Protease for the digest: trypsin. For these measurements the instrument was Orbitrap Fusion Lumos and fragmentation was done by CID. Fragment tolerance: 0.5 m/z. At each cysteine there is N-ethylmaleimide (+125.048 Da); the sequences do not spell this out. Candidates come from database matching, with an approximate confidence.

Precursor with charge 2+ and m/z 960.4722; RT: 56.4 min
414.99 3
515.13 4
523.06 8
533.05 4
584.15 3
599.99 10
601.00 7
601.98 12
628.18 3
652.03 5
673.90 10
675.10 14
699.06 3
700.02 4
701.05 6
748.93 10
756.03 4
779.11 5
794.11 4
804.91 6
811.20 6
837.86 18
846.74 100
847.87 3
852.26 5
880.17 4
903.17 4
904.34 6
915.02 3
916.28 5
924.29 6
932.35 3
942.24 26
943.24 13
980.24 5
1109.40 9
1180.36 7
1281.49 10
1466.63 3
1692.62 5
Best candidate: NLPENATAEQSLETFQK (99%)
Modified residues: none; Mass error: +1.4 ppm; Backbone bonds with an ion: 9 of 16; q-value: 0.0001; Precursor neutral mass: 1918.930 Da
Peak assignments: y4 (523.06), y5 (652.03), b8-NH3 (794.11), b8 (811.20), y15-H2O^2+ (837.86), y15^2+ (846.74), y7 (852.26), y8 (980.24), y9 (1109.40), y10 (1180.36), y11 (1281.49), y13 (1466.63), y15 (1692.62)